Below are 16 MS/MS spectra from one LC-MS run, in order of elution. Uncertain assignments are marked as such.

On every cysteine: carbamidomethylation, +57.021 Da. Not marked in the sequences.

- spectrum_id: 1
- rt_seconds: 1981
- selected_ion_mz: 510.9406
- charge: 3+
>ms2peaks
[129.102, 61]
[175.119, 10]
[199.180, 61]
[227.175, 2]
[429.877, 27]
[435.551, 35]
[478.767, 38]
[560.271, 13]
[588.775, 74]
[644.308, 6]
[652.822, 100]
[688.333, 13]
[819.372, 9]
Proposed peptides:
* LIKGGDKMQQQER (tentative)
* LLKGGDKMQQQER (tentative)
The I/L forms fit the peaks equally well.
Precursor neutral mass: 1529.800 Da
Labelled peaks (best match): 175.119 = y_1; 199.180 = a_2; 227.175 = b_2; 435.551 = y_11^3; 588.775 = y_10^2; 644.308 = y_11-17^2; 652.822 = y_11^2; 688.333 = y_5; 819.372 = y_6

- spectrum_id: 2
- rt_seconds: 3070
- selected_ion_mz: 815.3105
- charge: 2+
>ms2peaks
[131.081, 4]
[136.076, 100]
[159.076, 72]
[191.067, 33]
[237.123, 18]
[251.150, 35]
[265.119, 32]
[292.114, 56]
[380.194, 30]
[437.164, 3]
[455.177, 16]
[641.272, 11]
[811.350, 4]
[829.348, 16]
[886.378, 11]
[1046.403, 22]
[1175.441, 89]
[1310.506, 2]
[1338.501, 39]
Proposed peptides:
* IHETCTSGCEYTGD (confident)
Formula: C64H96N18O28S2; Explained intensity: 100%; Protein's organism: Pseudomonas putida; Precursor neutral mass: 1628.606 Da; Order taken from the database: I1-H2, T4-C5, T6-S7, G13-D14
Labelled peaks: 131.081 = internal TG-28; 136.076 = Imm-Y; 159.076 = internal TG; 191.067 = y_2; 237.123 = internal YT-28; 251.150 = b_2; 265.119 = internal YT; 292.114 = y_3; 380.194 = b_3; 437.164 = y_4-18; 455.177 = y_4; 641.272 = b_5; 811.350 = b_7-18; 829.348 = b_7; 886.378 = b_8; 1046.403 = b_9; 1175.441 = b_10; 1338.501 = b_11

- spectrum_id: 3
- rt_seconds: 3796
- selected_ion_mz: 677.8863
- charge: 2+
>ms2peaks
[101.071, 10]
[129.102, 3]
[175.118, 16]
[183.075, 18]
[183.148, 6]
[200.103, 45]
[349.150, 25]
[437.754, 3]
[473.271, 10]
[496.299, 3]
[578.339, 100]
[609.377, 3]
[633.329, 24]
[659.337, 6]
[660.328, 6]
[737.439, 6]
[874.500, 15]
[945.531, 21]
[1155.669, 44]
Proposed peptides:
* AQPIAHQLHIAR (confident)
Formula: C60H99N21O15; Explained intensity: 80%; Protein's organism: Pseudomonas putida; Precursor neutral mass: 1353.758 Da; Order taken from the database: A1-Q2, P3-I4, H9-A11
Labelled peaks: 101.071 = Imm-Q; 175.118 = y_1; 183.075 = b_2-17; 200.103 = b_2; 437.754 = y_7^2; 473.271 = y_8^2; 496.299 = y_4; 578.339 = y_10^2; 609.377 = y_5; 737.439 = y_6; 874.500 = y_7; 945.531 = y_8; 1155.669 = y_10

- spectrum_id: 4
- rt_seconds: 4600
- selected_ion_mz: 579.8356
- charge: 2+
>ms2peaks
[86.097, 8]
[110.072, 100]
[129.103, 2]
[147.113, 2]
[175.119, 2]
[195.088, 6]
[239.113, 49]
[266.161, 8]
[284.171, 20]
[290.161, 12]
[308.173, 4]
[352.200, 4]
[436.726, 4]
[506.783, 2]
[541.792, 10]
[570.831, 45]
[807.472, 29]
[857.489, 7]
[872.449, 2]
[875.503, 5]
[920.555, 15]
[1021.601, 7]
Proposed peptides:
* HTLPAELLHK (confident)
Formula: C53H87N15O14; Explained intensity: 88%; Protein's organism: Pseudomonas putida; Precursor neutral mass: 1157.657 Da; Order taken from the database: P4-L8
Labelled peaks: 86.097 = Imm-L/I; 110.072 = Imm-H; 129.103 = y_1-18; 147.113 = y_1; 239.113 = b_2; 266.161 = y_2-18; 284.171 = y_2; 352.200 = b_3; 506.783 = b_9^2; 570.831 = prec-18^2; 807.472 = y_7; 857.489 = b_8-18; 875.503 = b_8; 920.555 = y_8; 1021.601 = y_9

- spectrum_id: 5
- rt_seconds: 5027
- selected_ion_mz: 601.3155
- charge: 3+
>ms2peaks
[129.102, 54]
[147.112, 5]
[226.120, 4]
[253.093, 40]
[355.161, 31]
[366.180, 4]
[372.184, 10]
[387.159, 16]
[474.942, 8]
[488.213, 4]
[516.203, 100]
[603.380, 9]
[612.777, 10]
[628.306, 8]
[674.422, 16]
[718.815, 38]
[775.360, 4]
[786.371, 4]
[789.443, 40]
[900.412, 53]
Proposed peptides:
* DLRDGATGNIDAATKVGK (fairly confident)
Formula: C74H128N24O28; Explained intensity: 41%; Protein's organism: Pseudomonas putida; Precursor neutral mass: 1800.925 Da; Order taken from the database: D1-A6, T7-G8, A13-G17
Labelled peaks: 129.102 = y_1-18; 147.112 = y_1; 603.380 = y_6; 628.306 = b_6; 674.422 = y_7; 786.371 = b_8; 789.443 = y_8; 900.412 = b_9

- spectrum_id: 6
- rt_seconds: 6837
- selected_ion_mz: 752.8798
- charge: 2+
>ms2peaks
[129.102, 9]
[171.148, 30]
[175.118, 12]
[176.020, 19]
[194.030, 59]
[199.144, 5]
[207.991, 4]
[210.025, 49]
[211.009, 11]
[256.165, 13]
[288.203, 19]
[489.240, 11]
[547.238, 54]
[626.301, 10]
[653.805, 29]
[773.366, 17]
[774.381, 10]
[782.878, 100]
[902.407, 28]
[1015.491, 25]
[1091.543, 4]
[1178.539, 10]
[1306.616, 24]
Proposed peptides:
* VVGAYLEFHGEGAR (confident)
Formula: C68H101N19O20; Explained intensity: 37%; Protein's organism: Pseudomonas putida; Precursor neutral mass: 1503.745 Da; Order taken from the database: A4-Y5, G10-A13
Labelled peaks: 171.148 = a_2; 175.118 = y_1; 199.144 = b_2; 256.165 = b_3; 489.240 = y_5; 626.301 = y_6; 653.805 = y_12^2; 773.366 = y_7; 902.407 = y_8; 1015.491 = y_9; 1306.616 = y_12

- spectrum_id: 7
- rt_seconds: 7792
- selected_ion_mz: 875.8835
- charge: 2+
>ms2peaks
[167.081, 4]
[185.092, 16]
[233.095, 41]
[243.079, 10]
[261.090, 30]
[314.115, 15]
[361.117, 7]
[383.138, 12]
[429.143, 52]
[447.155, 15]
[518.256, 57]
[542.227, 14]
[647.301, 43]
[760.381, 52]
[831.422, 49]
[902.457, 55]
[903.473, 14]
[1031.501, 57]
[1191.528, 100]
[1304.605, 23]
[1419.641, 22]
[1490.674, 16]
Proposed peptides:
* EMADLCEAALEGNAEK (confident)
Formula: C70H115N19O29S2; Explained intensity: 94%; Protein's organism: Pseudomonas putida; Precursor neutral mass: 1749.752 Da; Order taken from the database: E1-M2, G12-K16
Labelled peaks: 233.095 = a_2; 243.079 = b_2-18; 261.090 = b_2; 314.115 = b_3-18; 361.117 = internal CEA; 429.143 = b_4-18; 447.155 = b_4; 518.256 = y_5; 542.227 = b_5-18; 647.301 = y_6; 760.381 = y_7; 831.422 = y_8; 902.457 = y_9; 1031.501 = y_10; 1191.528 = y_11; 1304.605 = y_12; 1419.641 = y_13; 1490.674 = y_14

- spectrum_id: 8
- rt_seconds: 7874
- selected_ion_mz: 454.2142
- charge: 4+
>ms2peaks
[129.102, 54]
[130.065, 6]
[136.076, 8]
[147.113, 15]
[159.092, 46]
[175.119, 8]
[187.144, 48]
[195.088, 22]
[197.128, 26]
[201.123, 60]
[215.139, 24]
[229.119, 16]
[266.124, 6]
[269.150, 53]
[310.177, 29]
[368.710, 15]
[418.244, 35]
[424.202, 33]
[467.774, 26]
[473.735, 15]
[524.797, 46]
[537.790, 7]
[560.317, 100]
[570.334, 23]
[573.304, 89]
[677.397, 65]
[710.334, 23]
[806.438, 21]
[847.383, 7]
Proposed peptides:
* AGHWLGMDVHDVGEYK (fairly confident)
Formula: C81H116N22O24S; Explained intensity: 25%; Protein's organism: Pseudomonas putida; Precursor neutral mass: 1812.828 Da; Order taken from the database: A1-H3, W4-D8, D11-E14
Labelled peaks: 129.102 = y_1-18; 136.076 = Imm-Y; 147.113 = y_1; 159.092 = Imm-W; 266.124 = b_3; 310.177 = y_2; 424.202 = y_7^2; 473.735 = y_8^2; 710.334 = y_6

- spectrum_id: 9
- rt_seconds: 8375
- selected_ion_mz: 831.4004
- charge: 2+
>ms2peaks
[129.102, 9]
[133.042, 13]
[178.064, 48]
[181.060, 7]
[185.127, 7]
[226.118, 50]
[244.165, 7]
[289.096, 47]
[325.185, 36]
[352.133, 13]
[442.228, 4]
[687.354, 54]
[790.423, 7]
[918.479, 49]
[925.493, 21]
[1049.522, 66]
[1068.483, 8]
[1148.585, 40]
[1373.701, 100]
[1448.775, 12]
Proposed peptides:
* CQPQVMGACLTQLR (tentative)
* CQPQVMGACLTQIR (tentative)
The I/L forms fit the peaks equally well.
Precursor neutral mass: 1660.786 Da
Labelled peaks (best match): 133.042 = a_1; 226.118 = internal QP; 289.096 = b_2; 325.185 = internal PQV; 687.354 = y_12^2; 790.423 = y_6; 918.479 = y_8; 1049.522 = y_9; 1148.585 = y_10; 1373.701 = y_12

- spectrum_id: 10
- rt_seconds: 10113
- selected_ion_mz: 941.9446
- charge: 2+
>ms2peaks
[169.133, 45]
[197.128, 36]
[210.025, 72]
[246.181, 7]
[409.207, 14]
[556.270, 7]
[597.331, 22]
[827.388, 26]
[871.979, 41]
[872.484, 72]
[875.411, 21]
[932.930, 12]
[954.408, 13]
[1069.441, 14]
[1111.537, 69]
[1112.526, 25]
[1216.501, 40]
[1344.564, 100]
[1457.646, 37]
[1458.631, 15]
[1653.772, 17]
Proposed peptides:
* QTPVLGAFDADDYVSER (fairly confident)
Formula: C82H123N21O30; Explained intensity: 39%; Protein's organism: Pseudomonas putida; Precursor neutral mass: 1881.875 Da; Order taken from the database: Q1-T2, P3-V4, G6-A7, A10-R17
Labelled peaks: 409.207 = b_4-17; 827.388 = y_15^2; 932.930 = prec-18^2; 954.408 = y_8; 1069.441 = y_9; 1216.501 = y_10; 1344.564 = y_12; 1457.646 = y_13; 1653.772 = y_15

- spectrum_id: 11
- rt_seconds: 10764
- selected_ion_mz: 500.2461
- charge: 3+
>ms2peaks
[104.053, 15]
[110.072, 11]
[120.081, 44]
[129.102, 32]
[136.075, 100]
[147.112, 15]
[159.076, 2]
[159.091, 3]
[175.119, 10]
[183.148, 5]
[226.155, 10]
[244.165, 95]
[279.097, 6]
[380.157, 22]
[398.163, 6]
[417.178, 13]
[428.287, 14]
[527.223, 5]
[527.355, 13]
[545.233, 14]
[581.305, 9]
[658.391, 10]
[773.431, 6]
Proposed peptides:
* EGAGTFYDMVAIPK (fairly confident)
Formula: C68H103N15O21S; Explained intensity: 86%; Protein's organism: Pseudomonas putida; Precursor neutral mass: 1497.716 Da; Order taken from the database: E1-Y7, A11-I12
Labelled peaks: 104.053 = Imm-M; 120.081 = Imm-F; 129.102 = y_1-18; 136.075 = Imm-Y; 147.112 = y_1; 159.076 = a_2; 226.155 = y_2-18; 244.165 = y_2; 279.097 = internal YD; 398.163 = b_5-18; 417.178 = internal DMVA; 428.287 = y_4; 527.355 = y_5; 545.233 = b_6-18; 658.391 = y_6; 773.431 = y_7

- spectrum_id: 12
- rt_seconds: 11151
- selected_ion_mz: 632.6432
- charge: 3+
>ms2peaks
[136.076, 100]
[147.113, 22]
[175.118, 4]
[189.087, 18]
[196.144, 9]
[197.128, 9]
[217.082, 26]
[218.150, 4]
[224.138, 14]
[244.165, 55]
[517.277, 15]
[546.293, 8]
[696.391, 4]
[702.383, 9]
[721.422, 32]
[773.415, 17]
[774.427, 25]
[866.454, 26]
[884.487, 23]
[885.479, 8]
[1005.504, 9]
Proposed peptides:
* SEFGGTAYAQYGSLFVAK (fairly confident)
Formula: C88H126N20O27; Explained intensity: 51%; Protein's organism: Pseudomonas putida; Precursor neutral mass: 1894.908 Da; Order taken from the database: S1-E2, F3-Q10, G12-V16
Labelled peaks: 136.076 = Imm-Y; 147.113 = y_1; 189.087 = a_2; 217.082 = b_2; 218.150 = y_2; 721.422 = y_7; 884.487 = y_8

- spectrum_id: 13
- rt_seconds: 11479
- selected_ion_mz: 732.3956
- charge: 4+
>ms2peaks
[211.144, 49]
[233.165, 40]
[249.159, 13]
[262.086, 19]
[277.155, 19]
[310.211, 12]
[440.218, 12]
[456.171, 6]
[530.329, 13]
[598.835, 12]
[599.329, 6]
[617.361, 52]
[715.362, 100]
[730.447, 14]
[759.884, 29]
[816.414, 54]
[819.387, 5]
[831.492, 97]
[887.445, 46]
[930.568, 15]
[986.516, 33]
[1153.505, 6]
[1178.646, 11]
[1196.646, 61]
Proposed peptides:
* FINTMTQKPTVEQLVPLVATPDQDLK (tentative)
Precursor neutral mass: 2925.553 Da
Labelled peaks: 211.144 = internal PL; 233.165 = a_2; 310.211 = internal LVP; 456.171 = internal PDQD; 598.835 = y_11^2; 715.362 = y_6; 759.884 = b_13^2; 816.414 = y_7; 887.445 = y_8; 986.516 = y_9; 1178.646 = y_11-18; 1196.646 = y_11
Looks chimeric with: LYYLADGDAGNLVTISGAGVVK, charge 3, m/z 732.72; its peaks: 277.155 = b_2; 440.218 = b_3; 530.329 = y_6; 617.361 = y_7; 730.447 = y_8; 831.492 = y_9; 930.568 = y_10

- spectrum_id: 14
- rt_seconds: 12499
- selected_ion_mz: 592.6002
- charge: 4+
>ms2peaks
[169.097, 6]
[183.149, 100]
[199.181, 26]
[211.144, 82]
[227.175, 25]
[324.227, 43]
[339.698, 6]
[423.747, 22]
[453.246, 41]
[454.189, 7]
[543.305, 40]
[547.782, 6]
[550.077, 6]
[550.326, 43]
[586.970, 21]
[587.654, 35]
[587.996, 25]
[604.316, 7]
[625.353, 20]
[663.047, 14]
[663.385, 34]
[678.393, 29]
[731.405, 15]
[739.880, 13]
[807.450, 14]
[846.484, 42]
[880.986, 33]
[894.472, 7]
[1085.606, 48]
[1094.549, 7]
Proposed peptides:
* VAPLLLFSELAKPAAPAPKPSLH (fairly confident)
Formula: C113H183N27O28; Explained intensity: 77%; Protein's organism: Pseudomonas putida; Precursor neutral mass: 2366.372 Da; Order taken from the database: V1-L4, S8-K12, P13-A15, P16-A17, P18-K19, P20-H23
Labelled peaks: 169.097 = internal AP; 183.149 = internal PL-28; 199.181 = internal LL-28; 211.144 = internal PL; 227.175 = internal LL; 324.227 = internal PLL; 339.698 = y_6^2; 423.747 = y_8^2; 453.246 = y_4; 543.305 = y_11^2; 587.654 = y_17^3; 625.353 = y_18^3; 663.047 = y_19^3; 678.393 = y_6; 807.450 = y_16^2; 846.484 = y_8; 880.986 = y_17^2; 1085.606 = y_11

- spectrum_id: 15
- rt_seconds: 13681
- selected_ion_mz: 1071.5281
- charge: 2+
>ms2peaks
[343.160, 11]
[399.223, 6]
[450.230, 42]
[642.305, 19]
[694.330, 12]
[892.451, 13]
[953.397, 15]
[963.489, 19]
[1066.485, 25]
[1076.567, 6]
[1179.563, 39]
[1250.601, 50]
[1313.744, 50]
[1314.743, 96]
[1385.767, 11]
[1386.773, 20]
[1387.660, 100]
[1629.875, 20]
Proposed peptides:
* VQDLDAIHALLEQMDSSTR (fairly confident)
Formula: C89H148N26O33S; Explained intensity: 63%; Protein's organism: Pseudomonas putida; Precursor neutral mass: 2141.042 Da; Order taken from the database: V1-D3, L4-A6, E12-D15, S16-R19
Labelled peaks: 343.160 = b_3; 450.230 = y_4; 642.305 = b_6; 694.330 = y_12^2; 892.451 = b_8; 953.397 = y_8; 963.489 = b_9; 1066.485 = y_9; 1076.567 = b_10; 1179.563 = y_10; 1250.601 = y_11; 1387.660 = y_12

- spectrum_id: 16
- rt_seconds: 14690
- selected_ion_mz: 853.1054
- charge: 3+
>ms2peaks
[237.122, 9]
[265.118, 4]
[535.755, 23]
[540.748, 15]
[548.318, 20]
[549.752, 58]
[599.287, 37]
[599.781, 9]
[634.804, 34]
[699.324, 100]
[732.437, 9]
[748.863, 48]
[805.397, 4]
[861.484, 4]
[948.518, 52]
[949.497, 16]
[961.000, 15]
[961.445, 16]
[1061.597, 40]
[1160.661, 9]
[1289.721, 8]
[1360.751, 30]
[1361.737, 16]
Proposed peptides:
* MTLDRDAASHVAEVLSEALPYIR (fairly confident)
Formula: C111H181N31O36S; Explained intensity: 84%; Protein's organism: Pseudomonas putida; Precursor neutral mass: 2556.294 Da; Order taken from the database: M1-S9, A18-L19, P20-R23
Labelled peaks: 540.748 = b_10-18^2; 548.318 = y_4; 549.752 = b_10^2; 599.287 = b_11^2; 634.804 = b_12^2; 699.324 = b_13^2; 732.437 = y_6; 748.863 = b_14^2; 805.397 = b_15^2; 861.484 = y_7; 948.518 = y_8; 961.445 = b_9; 1061.597 = y_9; 1160.661 = y_10; 1289.721 = y_11; 1360.751 = y_12

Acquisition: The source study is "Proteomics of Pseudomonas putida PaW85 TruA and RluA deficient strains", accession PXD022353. Taxon: Pseudomonas putida KT2440. Experimental condition: strain: PaW85 (KT2440 isogenic); material: whole cells; genotype: wild type; medium: M9 glucose + casamino acids; time: mid-log phase. Digest: trypsin. Run on LTQ Orbitrap XL.